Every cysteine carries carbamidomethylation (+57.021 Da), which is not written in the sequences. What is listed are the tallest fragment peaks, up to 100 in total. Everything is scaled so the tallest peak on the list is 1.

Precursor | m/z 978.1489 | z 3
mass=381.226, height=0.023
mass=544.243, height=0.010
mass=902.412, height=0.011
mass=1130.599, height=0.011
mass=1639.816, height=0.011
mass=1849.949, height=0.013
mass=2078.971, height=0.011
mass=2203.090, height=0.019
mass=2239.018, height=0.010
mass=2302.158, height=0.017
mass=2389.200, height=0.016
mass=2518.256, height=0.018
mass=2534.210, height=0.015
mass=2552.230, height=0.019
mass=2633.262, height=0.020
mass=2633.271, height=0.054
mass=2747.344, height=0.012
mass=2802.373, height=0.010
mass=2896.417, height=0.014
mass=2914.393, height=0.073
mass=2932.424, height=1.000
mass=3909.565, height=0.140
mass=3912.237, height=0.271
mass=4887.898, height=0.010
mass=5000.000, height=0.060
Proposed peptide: WLDETVTDHPIWWHYLCISVPHK
Posterior probability: 0.60
Competing matches: another sequence or form, 0.40
Marked peaks:
381.226 y3
544.243 b4
2389.200 y19
2518.256 y20
2534.210 b20-H2O
2552.230 b20
2633.262 y21
2932.424 precursor

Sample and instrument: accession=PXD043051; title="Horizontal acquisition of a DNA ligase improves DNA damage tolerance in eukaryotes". Derived from Adineta vaga. Sample details: material: whole animal soluble protein extract. The digest was prepared with trypsin. MS/MS acquired on timsTOF Pro.